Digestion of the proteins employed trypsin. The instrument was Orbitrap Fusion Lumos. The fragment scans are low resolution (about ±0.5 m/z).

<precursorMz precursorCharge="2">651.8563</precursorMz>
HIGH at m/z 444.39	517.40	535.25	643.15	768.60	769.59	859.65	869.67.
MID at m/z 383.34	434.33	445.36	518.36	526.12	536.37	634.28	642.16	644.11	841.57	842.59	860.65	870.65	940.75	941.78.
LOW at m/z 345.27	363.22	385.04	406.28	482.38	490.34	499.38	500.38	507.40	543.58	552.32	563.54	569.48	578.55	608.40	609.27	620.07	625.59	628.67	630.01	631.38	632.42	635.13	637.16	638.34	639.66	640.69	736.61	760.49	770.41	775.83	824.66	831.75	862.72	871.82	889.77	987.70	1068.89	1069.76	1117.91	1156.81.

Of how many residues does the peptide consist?
Residue count: 12.

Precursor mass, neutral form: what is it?
The value is 1301.698 Da, the product of (m/z − 1.00728) and 2.

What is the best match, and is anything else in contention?
FSQATPQVPLSK - 99%

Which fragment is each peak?
- b3-H2O, 345.27
- b3, 363.22
- a4, 406.28
- b4, 434.33
- y4, 444.39
- y4 isotope, 445.36
- a5, 507.40
- b5-H2O, 517.40
- y10-H2O^2, 526.12
- b5 or y10^2, 535.25
- y5, 543.58
- y11^2, 578.55
- precursor-H2O^2, 643.15
- b7, 760.49
- y7, 768.60
- y7 isotope, 769.59
- b8-H2O, 841.57
- b8, 859.65
- b8 isotope, 860.65
- y8, 869.67
- y8 isotope, 870.65
- y9, 940.75
- y9 isotope, 941.78
- b10, 1069.76
- b11, 1156.81

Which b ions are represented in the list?
b3, b4, b7, b8, b10 and b11.

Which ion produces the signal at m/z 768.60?
The ion at m/z 768.60 is y7, corresponding to the last 7 residues (PQVPLSK), charge 1+.

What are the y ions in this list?
y4, y5, y7, y8, y9 and y11.

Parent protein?
Malate dehydrogenase (SELMODRAFT_232627, D8RXR3), residues 203 to 214 (other genes whose proteins hold it: 1).